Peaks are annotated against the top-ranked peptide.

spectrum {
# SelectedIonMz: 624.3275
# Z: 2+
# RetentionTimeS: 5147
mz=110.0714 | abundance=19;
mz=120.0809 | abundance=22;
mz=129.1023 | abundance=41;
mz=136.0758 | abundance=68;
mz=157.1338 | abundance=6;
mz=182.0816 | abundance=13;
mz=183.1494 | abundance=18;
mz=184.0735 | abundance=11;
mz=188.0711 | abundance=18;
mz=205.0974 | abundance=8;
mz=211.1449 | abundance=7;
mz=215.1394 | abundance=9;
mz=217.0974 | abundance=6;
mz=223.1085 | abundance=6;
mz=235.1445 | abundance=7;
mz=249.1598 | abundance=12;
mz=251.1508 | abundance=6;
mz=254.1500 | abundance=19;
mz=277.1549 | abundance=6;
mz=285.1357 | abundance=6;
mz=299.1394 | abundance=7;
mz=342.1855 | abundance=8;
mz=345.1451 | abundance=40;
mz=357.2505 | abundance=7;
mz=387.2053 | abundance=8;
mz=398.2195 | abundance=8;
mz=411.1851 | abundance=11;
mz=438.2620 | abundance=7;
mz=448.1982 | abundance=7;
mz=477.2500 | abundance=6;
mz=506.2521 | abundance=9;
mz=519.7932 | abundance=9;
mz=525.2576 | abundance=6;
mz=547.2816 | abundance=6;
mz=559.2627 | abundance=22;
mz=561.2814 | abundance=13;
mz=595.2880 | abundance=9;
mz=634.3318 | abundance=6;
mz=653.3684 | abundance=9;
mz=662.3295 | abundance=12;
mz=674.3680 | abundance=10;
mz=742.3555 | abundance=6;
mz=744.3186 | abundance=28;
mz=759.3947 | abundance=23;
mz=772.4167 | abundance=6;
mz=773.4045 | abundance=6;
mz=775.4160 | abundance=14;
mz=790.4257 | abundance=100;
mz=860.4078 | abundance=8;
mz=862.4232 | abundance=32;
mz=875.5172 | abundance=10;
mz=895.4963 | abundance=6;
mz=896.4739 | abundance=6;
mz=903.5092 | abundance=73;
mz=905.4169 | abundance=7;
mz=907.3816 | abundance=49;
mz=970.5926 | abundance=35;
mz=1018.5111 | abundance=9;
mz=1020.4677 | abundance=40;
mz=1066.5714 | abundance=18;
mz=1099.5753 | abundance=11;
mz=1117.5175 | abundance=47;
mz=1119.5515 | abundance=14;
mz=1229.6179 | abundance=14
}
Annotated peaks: b6 = 790.4257; b7 = 903.5092; imm(Y) = 136.0758; y2 = 345.1451; imm(F) = 120.0809; imm(H) = 110.0714; b8 = 1066.5714; y8 = 1119.5515; int LYFH = 561.2814; y1 = 182.0816; a7 = 875.5172; y7 = 1018.5111; b5 = 653.3684; y4 = 595.2880; int FHI = 398.2195; b6-NH3++ = 387.2053; int YFH = 448.1982; y6 = 905.4169; b6-NH3 = 773.4045; y5 = 742.3555; b6-H2O = 772.4167
Suggested sequence: KTLYFHIYY - firm, 99%
Modified residues: none | Calculated monoisotopic mass: 1246.6386 Da | Precursor mass error: +1.4 ppm | Cleavages seen: 8 of 8 | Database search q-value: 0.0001 | Protein match: Protein TMED8 (TMED8, Q6PL24) | Protein positions: 315-323

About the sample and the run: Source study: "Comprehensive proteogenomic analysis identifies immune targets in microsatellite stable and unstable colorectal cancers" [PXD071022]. The sample material stems from Homo sapiens. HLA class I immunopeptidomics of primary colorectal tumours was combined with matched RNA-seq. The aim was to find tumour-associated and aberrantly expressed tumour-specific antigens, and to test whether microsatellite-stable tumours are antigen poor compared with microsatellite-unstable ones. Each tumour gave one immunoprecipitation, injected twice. Recorded for this sample: material: primary tumor tissue (colon); clinical group: colorectal adenocarcinoma; extract: HLA class I peptides (W6/32 immunoprecipitation). These peptides were analyzed without prior protease digestion. Instrument: Orbitrap Ascend.